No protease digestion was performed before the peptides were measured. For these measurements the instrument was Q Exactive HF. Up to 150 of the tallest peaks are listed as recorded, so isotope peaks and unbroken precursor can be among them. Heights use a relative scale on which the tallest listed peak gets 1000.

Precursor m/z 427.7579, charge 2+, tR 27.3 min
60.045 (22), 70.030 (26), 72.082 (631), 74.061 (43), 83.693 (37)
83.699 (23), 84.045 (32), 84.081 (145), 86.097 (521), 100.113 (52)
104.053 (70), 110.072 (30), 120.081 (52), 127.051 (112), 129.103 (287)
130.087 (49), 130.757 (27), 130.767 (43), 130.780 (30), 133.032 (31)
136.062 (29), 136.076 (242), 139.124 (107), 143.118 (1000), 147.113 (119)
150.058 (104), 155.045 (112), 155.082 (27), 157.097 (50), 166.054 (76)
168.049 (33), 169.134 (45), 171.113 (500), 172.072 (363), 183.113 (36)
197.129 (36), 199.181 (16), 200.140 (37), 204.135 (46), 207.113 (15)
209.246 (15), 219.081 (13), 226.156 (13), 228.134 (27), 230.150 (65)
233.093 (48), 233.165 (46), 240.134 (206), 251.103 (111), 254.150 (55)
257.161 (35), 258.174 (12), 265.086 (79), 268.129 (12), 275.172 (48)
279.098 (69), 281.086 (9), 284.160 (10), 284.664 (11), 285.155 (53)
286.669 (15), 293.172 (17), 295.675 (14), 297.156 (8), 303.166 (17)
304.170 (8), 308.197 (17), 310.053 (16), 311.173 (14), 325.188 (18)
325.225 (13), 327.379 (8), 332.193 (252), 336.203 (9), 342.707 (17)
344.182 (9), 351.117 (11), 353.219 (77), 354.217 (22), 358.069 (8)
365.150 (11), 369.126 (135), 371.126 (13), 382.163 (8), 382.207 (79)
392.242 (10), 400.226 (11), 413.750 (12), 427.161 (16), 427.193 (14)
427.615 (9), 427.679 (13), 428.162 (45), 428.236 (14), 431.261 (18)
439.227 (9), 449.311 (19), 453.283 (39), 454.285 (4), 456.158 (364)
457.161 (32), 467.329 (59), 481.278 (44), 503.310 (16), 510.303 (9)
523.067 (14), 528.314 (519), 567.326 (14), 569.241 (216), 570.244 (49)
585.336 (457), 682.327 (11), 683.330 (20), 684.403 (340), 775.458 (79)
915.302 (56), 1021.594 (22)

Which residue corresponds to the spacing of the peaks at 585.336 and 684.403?
The gap comes to 99.067. The residue that fits is valine (V), residue mass 99.068.

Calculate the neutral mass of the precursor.
The value is 853.501 Da, the product of (m/z − 1.00728) and 2.

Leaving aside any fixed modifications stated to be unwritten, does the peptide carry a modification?
No modification to report.

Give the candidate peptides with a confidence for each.
AVVGPVGAGK
Confidence: near certain
Alternative assignments: none

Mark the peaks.
72.082 → imm(V)
84.081 → imm(K-NH3)
129.103 → y1-H2O
130.087 → y1-NH3
143.118 → a2
147.113 → y1
155.082 → GP internal
157.097 → VG internal
169.134 → PV-CO internal
171.113 → b2
197.129 → PV internal
204.135 → y2
228.134 → VGA internal
254.150 → VGP internal
257.161 → y3-H2O
275.172 → y3
285.155 → VGAG internal
293.172 → y7++
311.173 → GPVG internal
325.188 → PVGA internal
332.193 → y4
342.707 → y8++
353.219 → VVGP internal
382.207 → PVGAG internal
392.242 → y9++
431.261 → y5
528.314 → y6
585.336 → y7
684.403 → y8

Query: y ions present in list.
y1, y2, y3, y4, y5, y6, y7, y8 and y9.